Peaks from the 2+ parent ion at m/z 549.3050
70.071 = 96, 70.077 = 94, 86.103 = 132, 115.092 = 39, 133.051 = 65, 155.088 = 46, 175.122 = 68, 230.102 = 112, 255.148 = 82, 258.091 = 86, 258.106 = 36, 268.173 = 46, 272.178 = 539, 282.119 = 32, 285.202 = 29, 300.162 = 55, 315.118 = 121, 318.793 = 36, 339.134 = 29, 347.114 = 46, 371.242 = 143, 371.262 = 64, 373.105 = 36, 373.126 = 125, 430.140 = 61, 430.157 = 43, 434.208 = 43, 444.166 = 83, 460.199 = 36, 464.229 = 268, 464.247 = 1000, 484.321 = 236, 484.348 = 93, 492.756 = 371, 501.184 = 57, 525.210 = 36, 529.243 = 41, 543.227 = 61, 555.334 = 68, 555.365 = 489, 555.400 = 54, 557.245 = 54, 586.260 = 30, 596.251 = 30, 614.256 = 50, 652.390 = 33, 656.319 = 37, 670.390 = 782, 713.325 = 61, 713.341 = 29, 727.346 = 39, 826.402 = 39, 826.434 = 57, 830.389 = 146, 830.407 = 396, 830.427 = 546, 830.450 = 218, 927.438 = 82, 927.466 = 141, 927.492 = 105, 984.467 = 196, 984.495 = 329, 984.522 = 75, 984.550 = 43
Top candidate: IGPC[+57.0215]DALVPR (confidence 0.99)
Share of listed intensity explained: 64% | Protein match: Papilin (Ppn_9, A0A6A4W6D1) | Position in protein: 28-37 | Taxon: Amphibalanus amphitrite | Measured neutral mass: 1096.595 Da
Explained peaks: 464.247 [y8 2+], 670.390 [y6], 830.427 [y7], 272.178 [y2], 555.365 [y5], 492.756 [y9 2+], 984.495 [y9], 484.321 [y4], 371.242 [y3], 927.466 [y8], 373.126 [int. PC[+57.0215]D], 315.118 [int. GPC[+57.0215]], 258.091 [int. PC[+57.0215]], 255.148 [y2-NH3], 175.122 [y1], 430.140 [int. GPC[+57.0215]D], 543.227 [b5], 300.162 [int. DAL], 557.245 [int. PC[+57.0215]DAL], 614.256 [b6], 268.173 [b3], 727.346 [b7], 826.402 [b8], 656.319 [int. PC[+57.0215]DALV], 525.210 [b5-H2O], 652.390 [y6-H2O], 596.251 [b6-H2O]

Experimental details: Sample origin: Amphibalanus amphitrite. Conditions of this sample: material: adhesive (gummy glue). Digested with trypsin. Source instrument: TripleTOF 5600.